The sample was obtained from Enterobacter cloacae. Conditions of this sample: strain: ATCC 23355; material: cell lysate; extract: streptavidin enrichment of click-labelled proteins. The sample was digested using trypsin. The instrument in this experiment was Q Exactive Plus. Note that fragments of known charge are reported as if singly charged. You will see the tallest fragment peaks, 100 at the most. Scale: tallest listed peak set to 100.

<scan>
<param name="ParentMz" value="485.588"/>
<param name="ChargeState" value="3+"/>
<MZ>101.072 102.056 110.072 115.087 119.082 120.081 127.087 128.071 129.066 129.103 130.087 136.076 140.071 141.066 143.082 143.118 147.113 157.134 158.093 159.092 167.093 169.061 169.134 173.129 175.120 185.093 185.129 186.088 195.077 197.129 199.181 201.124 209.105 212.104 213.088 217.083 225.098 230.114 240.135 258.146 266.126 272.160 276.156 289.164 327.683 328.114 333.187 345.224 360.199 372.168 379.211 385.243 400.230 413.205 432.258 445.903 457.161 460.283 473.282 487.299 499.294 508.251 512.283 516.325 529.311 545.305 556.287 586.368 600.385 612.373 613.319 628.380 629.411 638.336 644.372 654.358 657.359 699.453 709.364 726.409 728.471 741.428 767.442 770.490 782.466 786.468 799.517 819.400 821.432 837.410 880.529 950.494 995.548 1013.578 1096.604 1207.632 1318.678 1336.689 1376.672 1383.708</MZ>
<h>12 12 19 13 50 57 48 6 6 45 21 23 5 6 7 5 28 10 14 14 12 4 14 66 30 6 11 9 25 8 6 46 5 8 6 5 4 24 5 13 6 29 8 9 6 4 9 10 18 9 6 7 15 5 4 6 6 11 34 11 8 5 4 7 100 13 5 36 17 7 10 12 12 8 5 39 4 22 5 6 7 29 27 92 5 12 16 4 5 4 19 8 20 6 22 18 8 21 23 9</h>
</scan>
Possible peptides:
  TQETDLLH[Carbamidomethyl]AIEK: good
Modified residues: carbamidomethylation on H8
Matched intensity: 25%
Cleavages seen: 9 of 11
Precursor neutral mass: 1453.742 Da
Order not shown by the fragments: T1-Q2, A9-I10
Peak annotations:
101.07 → Q immonium
102.06 → E immonium
110.07 → H immonium
129.10 → y1-H2O+
130.09 → y1-NH3+
147.11 → y1+
212.10 → b2-H2O+
213.09 → b2-NH3+
230.11 → b2+
258.15 → y2-H2O+
276.16 → y2+
327.68 → y5++
379.21 → LH[Carbamidomethyl]A internal
432.26 → y7-NH3++
460.28 → y4+
508.25 → H[Carbamidomethyl]AIE internal
654.36 → y5+
767.44 → y6+
880.53 → y7+
995.55 → y8+
1096.60 → y9+
1207.63 → y10-H2O+
1336.69 → y11-NH3+